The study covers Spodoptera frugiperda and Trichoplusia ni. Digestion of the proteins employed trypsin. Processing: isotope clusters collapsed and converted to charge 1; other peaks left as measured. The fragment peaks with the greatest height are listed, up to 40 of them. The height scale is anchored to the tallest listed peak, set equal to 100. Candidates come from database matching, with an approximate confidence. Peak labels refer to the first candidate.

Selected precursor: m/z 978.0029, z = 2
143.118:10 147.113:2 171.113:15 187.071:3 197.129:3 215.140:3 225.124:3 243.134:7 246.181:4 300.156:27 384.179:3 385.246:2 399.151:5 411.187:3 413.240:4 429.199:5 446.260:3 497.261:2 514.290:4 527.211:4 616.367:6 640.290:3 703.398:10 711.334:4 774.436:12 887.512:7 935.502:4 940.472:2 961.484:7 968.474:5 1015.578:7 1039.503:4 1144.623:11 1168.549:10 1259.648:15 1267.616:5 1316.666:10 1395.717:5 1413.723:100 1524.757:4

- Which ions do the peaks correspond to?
  1413.72 y14+; 300.16 b3+; 171.11 b2+; 1259.65 y12+; 774.44 y8+; 1144.62 y11+; 703.40 y7+; 1316.67 y13+; 143.12 a2+; 243.13 internal LE; 887.51 y9+; 1015.58 y10+; 616.37 y6+; 1395.72 y14-H2O+; 399.15 internal EPGN(+0.98); 246.18 y2+; 1524.76 y15-H2O+; 413.24 b4+; 527.21 internal PGN(+0.98)EQ; 446.26 y4+; 225.12 internal LE-H2O; 640.29 internal PGN(+0.98)EQL; 215.14 internal LE-CO; 147.11 y1+; 385.25 a4+

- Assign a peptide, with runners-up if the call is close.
  - GLELEPGN(+0.98)EQLASGLAEVK 99%

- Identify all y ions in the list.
  y1, y2, y4, y6, y7, y8, y9, y10, y11, y12, y13 and y14.

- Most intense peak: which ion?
  You are looking at y14+ at m/z 1413.723, which corresponds to the last 14 residues (PGNEQLASGLAEVK), charge 1+.